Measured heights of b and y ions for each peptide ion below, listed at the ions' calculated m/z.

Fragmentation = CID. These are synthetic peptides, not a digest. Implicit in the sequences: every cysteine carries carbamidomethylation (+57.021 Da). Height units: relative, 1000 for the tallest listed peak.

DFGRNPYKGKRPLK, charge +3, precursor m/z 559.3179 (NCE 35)
    263.103 (27) <b2>
    344.164 (54) <b6^2+>
    349.737 (135) <y6^2+>
    357.250 (54) <y3>
    413.785 (108) <y7^2+>
    425.696 (27) <b7^2+>
    476.225 (54) <b4>
    489.743 (27) <b8^2+>
    495.316 (27) <y8^2+>
    513.351 (81) <y4>
    518.254 (135) <b9^2+>
    543.843 (108) <y9^2+>
    582.301 (54) <b10^2+>
    590.268 (216) <b5>
    600.864 (54) <y10^2+>
    641.446 (81) <y5>
    660.352 (135) <b11^2+>
    698.467 (1000) <y6>
    707.425 (405) <y12^2+>
    708.878 (135) <b12^2+>
    765.420 (270) <b13^2+>
    826.562 (324) <y7>
    850.384 (405) <b7>
    978.479 (81) <b8>

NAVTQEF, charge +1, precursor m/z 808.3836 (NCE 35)
    285.156 (30) <b3>
    295.129 (20) <y2>
    386.203 (40) <b4>
    423.187 (150) <y3>
    514.262 (450) <b5>
    524.235 (140) <y4>
    643.305 (1000) <b6>

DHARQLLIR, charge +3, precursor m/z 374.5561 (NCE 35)
    175.119 (30) <y1>
    201.147 (30) <y3^2+>
    240.619 (30) <b4^2+>
    253.093 (190) <b2>
    288.203 (60) <y2>
    304.649 (50) <b5^2+>
    321.719 (10) <y5^2+>
    324.130 (40) <b3>
    361.191 (50) <b6^2+>
    399.769 (100) <y6^2+>
    401.287 (120) <y3>
    417.733 (40) <b7^2+>
    435.288 (1000) <y7^2+>
    503.817 (20) <y8^2+>
    514.371 (40) <y4>
    642.430 (20) <y5>

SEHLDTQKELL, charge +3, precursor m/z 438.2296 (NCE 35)
    132.102 (80) <y1>
    217.082 (10) <b2>
    245.186 (30) <y2>
    291.630 (30) <b5^2+>
    315.695 (30) <y5^2+>
    342.153 (60) <b6^2+>
    354.141 (20) <b3>
    366.219 (50) <y6^2+>
    406.183 (160) <b7^2+>
    423.732 (40) <y7^2+>
    467.225 (10) <b4>
    470.230 (30) <b8^2+>
    502.324 (150) <y4>
    534.751 (250) <b9^2+>
    548.803 (30) <y9^2+>
    582.252 (370) <b5>
    591.293 (1000) <b10^2+>
    613.325 (20) <y10^2+>
    630.382 (50) <y5>
    683.299 (20) <b6>
    811.358 (30) <b7>

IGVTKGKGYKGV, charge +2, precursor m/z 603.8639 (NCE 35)
    270.181 (20) <b3>
    303.203 (60) <y3>
    342.724 (20) <b7^2+>
    371.229 (40) <b4>
    418.753 (30) <y8^2+>
    466.266 (40) <y4>
    469.277 (120) <y9^2+>
    499.324 (60) <b5>
    516.814 (1000) <b10^2+>
    518.811 (100) <y10^2+>
    523.287 (70) <y5>
    545.324 (230) <b11^2+>
    547.322 (150) <y11^2+>
    556.345 (360) <b6>
    651.382 (30) <y6>
    684.440 (60) <b7>
    708.404 (310) <y7>
    741.462 (20) <b8>
    836.499 (70) <y8>
    904.525 (100) <b9>
    937.547 (120) <y9>
    1036.615 (10) <y10>
    1093.636 (20) <y11>